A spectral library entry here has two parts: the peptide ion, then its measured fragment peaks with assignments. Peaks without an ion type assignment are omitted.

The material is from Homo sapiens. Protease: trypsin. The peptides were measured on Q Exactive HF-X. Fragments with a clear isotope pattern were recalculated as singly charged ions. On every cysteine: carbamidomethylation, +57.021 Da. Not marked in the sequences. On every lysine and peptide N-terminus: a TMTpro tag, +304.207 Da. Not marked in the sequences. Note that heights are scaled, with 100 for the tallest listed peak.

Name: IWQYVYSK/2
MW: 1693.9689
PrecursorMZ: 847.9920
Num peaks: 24
136.076 6 immonium Y
159.092 9 immonium W
305.214 46 tag ion
315.146 18 internal WQ
390.304 54 a1
418.299 100 b1
451.321 25 y1
478.210 13 internal WQY
538.354 42 y2
576.385 8 a2
604.379 31 b2
701.417 56 y3
704.443 10 a3
732.438 50 b3
800.486 25 y4
867.506 14 a4
895.502 48 b4
963.550 29 y5
966.575 8 a5
994.570 41 b5
1074.588 5 y6-NH3
1091.609 13 y6
1157.635 12 b6
1277.690 18 y7
Certainty: high

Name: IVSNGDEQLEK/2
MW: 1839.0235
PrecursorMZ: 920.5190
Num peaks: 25
305.214 66 tag ion
390.304 48 a1
418.299 100 b1
451.320 90 y1
517.368 53 b2
562.352 6 y2-H2O
580.363 45 y2
604.400 15 b3
693.447 26 y3
718.444 16 b4
775.465 7 b5
821.506 12 y4
890.491 36 b6
932.539 8 y5-H2O
950.551 21 y5
1019.537 19 b7
1065.576 5 y6
1122.599 15 y7
1147.593 28 b8
1236.643 11 y8
1260.685 13 b9
1323.672 23 y9
1389.728 17 b10
1422.742 20 y10
1840.044 70 precursor
Certainty: high

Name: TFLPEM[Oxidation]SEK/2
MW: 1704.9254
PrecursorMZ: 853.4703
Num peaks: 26
305.214 15 tag ion
374.137 3 internal PEM[Oxidation]
378.267 6 a1
406.262 40 b1
451.320 25 y1
525.336 22 a2
535.321 12 b2-H2O
553.331 69 b2
580.364 13 y2
638.421 29 a3
666.416 74 b3
667.390 14 y3
750.433 21 y4-CH4SO
814.438 3 y4
864.518 6 a5
879.477 5 y5-CH4SO
892.511 14 b5
975.549 5 b6-CH4SO
976.528 100 y6-CH4SO
1022.518 2 y6-H2O
1040.527 31 y6
1089.614 13 y7-CH4SO
1153.612 3 y7
1191.626 5 b8-CH4SO
1236.682 9 y8-CH4SO
1705.934 15 precursor
Certainty: high

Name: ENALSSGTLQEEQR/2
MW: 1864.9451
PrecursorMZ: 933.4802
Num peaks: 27
158.093 16 y1-NH3
175.119 80 y1
286.151 21 y2-NH3
303.178 100 y2
305.213 28 tag ion
406.263 18 a1
432.220 41 y3
434.258 68 b1
520.306 11 a2
548.301 49 b2
561.263 14 y4
591.343 27 a3
619.339 72 b3
689.321 16 y5
704.429 14 a4
732.423 67 b4
802.403 17 y6
819.454 26 b5
960.476 13 y8
963.508 12 b7
1047.503 39 y9
1064.556 29 b8
1134.540 93 y10
1177.638 11 b9
1247.623 51 y11
1305.699 12 b10
1318.662 45 y12
Certainty: high

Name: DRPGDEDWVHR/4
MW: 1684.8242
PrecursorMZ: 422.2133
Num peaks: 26
110.072 48 immonium H
112.087 8 immonium R-NH3
156.593 14 y2++
157.109 5 y1-H2O
158.093 9 y1-NH3
159.092 93 immonium W
175.119 68 y1
237.135 7 internal VH
270.109 5 internal PGD
294.167 9 y2-H2O
295.152 11 y2-NH3
305.214 7 tag ion
312.178 65 y2
411.247 38 y3
420.242 5 b1
514.179 4 internal PGDED
559.317 6 b2-NH3
576.343 6 b2
580.300 8 y4-NH3
597.326 10 y4
845.445 39 b5
946.494 6 a6
974.487 9 b6
1089.515 100 b7
1247.600 15 a8
1275.594 4 b8
Certainty: high

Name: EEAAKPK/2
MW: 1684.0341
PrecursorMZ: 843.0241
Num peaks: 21
305.214 13 tag ion
406.262 2 a1
434.257 9 b1
451.320 5 y1
530.363 4 y2-H2O
535.305 2 a2
548.374 55 y2
563.300 9 b2
575.385 2 internal AAK
606.342 2 a3
634.338 9 b3
677.379 2 a4
704.427 2 internal EAAK
705.374 12 b4
980.674 9 y3
1051.712 5 y4
1109.682 8 a5
1122.750 7 y5
1137.677 41 b5
1251.792 5 y6
1685.043 100 precursor
Certainty: high